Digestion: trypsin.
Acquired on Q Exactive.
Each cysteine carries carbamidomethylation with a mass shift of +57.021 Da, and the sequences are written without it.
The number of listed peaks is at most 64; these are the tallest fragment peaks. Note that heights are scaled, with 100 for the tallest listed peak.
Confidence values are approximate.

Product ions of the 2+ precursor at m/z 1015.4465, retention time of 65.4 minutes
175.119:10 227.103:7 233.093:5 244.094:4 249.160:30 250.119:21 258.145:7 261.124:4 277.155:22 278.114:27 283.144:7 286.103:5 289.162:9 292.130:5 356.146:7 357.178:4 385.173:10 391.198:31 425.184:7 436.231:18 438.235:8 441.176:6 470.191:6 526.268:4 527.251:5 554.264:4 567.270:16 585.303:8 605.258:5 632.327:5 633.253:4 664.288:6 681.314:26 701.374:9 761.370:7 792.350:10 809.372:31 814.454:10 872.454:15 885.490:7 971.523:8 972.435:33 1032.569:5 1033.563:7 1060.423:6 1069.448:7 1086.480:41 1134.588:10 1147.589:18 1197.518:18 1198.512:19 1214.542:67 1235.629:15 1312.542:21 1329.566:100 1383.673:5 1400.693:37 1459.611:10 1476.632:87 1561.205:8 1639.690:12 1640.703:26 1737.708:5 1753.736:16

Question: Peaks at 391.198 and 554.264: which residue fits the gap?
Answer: Gap 163.066: tyrosine (Y), residue mass 163.063.

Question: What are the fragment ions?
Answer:
- y1 +R, 175.12
- y2 +N, 289.16
- y3 +F, 436.23
- y4 +M, 567.27
- y5 +N, 681.31
- y6 +Q, 809.37
- y7 +Y, 972.44
- y8 +N, 1086.48
- y9 +Q, 1214.54
- y10 +N(+0.98), 1329.57
- y11 +F, 1476.63
- y12 +Y, 1639.69
- y13 +N, 1753.74
- b2 +LY, 277.16
- b3 +N, 391.20
- b4 +Y, 554.26
- y5-NH3, 664.29
- y6-NH3, 792.35
- y8-NH3, 1069.45
- y9-NH3, 1197.52
- y10-NH3, 1312.54
- y11-NH3, 1459.61
- a2, 249.16
- a4, 526.27
- internal N(+0.98)Q, 244.09
- internal YN-CO, 250.12
- internal YN, 278.11
- internal YQ, 292.13
- internal NYF, 425.18
- internal YNY, 441.18
- y9-NH3 isotope, 1198.51

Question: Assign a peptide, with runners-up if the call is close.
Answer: {"LYNYFN(+0.98)QNYQNMFNR": 0.99}

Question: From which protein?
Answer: Cytoplasmic filament protein A (HMPREF9195_01618, A0AA87TEN0, Treponema medium), residues 75 to 89; number of other genes with the same peptide: 1.

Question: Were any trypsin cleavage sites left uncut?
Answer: Missed cleavages: none.